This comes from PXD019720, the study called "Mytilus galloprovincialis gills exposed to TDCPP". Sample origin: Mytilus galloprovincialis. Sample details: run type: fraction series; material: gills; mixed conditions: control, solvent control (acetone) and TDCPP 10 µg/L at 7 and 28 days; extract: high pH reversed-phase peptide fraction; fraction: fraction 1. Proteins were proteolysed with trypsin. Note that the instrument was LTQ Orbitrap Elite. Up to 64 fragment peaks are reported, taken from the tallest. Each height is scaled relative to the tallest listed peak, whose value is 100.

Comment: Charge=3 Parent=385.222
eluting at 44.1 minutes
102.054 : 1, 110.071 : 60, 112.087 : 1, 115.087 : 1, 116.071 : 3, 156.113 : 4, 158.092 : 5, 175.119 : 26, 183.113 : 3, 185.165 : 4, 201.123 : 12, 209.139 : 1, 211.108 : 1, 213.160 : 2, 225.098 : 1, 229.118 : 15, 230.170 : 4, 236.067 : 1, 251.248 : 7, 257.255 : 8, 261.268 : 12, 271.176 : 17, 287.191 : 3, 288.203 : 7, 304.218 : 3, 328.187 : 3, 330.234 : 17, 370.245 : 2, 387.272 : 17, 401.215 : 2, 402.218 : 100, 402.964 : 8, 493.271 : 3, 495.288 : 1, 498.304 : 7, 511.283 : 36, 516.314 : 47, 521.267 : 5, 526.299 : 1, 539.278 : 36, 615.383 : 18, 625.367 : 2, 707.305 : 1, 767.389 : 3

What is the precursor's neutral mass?
Taking the proton mass 1.00728 off the m/z and then multiplying by 3 gives 1152.644 Da.

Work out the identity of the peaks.
| m/z | ion |
|---|---|
| 102.054 | immonium E |
| 110.071 | immonium H |
| 112.087 | immonium R-NH3 |
| 158.092 | y1-NH3 |
| 175.119 | y1 |
| 185.165 | VI-CO internal |
| 201.123 | VE-CO internal |
| 211.108 | VE-H2O internal |
| 213.160 | VI internal |
| 229.118 | VE internal |
| 230.170 | cleaved tag |
| 271.176 | y2-NH3 |
| 287.191 | b1 |
| 288.203 | y2 |
| 328.187 | VEV internal |
| 370.245 | y3-NH3 |
| 387.272 | y3 |
| 402.218 | b2 |
| 498.304 | y4-H2O |
| 511.283 | a3 |
| 516.314 | y4 |
| 521.267 | b3-H2O |
| 539.278 | b3 |
| 615.383 | y5 |
| 767.389 | b5 |

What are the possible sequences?
(tmt)-GDHVEVIR
Estimated probability: 99%